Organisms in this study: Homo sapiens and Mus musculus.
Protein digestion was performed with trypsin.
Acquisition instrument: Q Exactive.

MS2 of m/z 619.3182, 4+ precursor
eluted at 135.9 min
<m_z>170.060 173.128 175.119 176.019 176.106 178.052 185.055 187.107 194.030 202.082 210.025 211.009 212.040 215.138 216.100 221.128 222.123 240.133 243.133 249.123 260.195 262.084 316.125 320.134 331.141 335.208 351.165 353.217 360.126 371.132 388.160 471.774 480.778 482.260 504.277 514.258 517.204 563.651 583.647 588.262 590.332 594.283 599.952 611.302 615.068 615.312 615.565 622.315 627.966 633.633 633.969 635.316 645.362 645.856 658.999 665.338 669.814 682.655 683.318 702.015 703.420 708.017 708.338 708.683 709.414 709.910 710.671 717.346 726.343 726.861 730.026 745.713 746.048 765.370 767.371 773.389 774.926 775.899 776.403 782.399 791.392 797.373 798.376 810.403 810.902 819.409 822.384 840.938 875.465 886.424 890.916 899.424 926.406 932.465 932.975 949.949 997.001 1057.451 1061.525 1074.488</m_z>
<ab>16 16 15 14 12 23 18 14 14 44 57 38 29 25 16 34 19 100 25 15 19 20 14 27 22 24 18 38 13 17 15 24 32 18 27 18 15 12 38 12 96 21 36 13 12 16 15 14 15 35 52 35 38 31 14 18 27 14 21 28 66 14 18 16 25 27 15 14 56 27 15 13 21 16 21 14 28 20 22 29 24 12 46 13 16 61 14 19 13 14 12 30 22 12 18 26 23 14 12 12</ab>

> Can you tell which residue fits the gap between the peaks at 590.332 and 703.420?
The difference is 113.088, which corresponds to leucine or isoleucine (L/I), residue mass 113.084.

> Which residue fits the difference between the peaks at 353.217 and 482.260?
Delta = 129.043; match: glutamate (E) (residue mass 129.043).

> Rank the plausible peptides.
1. (-17.03)-QKLEEDAEMKSLEEKIGC(+57.02)LLK (99%)

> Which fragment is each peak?
222.123 b2-H2O+, 240.133 b2+, 260.195 y2+, 331.141 internal IGC(+57.02), 335.208 b3-H2O+, 353.217 b3+, 471.774 y8-H2O++, 480.778 y8++, 482.260 b4+, 583.647 y15+++, 590.332 y5+, 594.283 b5-NH3+, 611.302 b5+, 615.068 precursor-NH3++++, 645.362 y11++, 703.420 y6+, 708.017 y18+++, 709.414 y12++, 709.910 y12++ M+1, 745.713 y19+++, 746.048 y19+++ M+1, 774.926 y13++, 797.373 b7+, 822.384 b14++, 886.424 b15++, 926.406 b8+, 932.465 y16++, 997.001 y17++, 1057.451 b9+, 1061.525 y18++

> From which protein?
Lupus La protein (SSB, P05455, Homo sapiens), residues 215 to 235.

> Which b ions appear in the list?
b2, b3, b4, b5, b7, b8, b9, b14 and b15.